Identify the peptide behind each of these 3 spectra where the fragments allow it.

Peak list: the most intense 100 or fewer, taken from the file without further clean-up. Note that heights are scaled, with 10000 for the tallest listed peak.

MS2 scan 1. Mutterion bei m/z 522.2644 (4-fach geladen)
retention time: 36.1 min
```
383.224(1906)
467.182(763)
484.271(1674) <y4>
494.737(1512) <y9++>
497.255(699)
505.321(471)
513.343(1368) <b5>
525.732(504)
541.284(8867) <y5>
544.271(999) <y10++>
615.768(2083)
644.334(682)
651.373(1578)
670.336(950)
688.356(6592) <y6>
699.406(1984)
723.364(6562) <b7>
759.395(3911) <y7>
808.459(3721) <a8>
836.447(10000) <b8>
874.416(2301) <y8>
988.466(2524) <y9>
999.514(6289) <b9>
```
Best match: KLASLADLYVNDAFGTAHR with an aluminium ion in place of three protons (+23.958 Da); the site is not settled [good, 90%]

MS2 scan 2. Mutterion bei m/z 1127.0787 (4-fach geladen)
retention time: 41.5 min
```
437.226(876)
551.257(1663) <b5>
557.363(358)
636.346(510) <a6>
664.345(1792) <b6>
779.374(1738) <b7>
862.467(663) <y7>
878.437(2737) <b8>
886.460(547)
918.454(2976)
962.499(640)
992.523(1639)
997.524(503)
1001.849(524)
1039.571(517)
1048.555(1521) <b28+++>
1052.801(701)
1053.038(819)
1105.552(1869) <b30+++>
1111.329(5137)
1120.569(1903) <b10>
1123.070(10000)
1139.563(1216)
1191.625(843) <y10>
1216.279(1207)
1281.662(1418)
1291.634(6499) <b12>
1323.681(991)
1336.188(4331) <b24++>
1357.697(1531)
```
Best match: LGEHNIDVLEGNEQFINAAK[Methyl]IITHPNFNGNTLDNDIM[Oxidation]LIK [speculative, 20%] / LGEHNIDVLEGNE[Methyl]QFINAAKIITHPNFNGNTLDNDIM[Oxidation]LIK [speculative, 10%]
Localization is not certain.

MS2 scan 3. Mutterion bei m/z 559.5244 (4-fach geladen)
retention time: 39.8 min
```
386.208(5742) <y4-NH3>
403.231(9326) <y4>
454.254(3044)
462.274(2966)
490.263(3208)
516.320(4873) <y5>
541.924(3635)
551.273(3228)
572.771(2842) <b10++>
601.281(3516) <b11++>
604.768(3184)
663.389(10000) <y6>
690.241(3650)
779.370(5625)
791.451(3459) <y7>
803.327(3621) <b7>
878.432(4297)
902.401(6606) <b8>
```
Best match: LGEHNIDVLEGNEQFINAAK, carrying an aluminium ion in place of three protons (+23.958 Da) at an undetermined site [tentative, 40%]

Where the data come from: The sample material stems from Arabidopsis thaliana. Protein digestion was performed with trypsin. MS used: Q Exactive.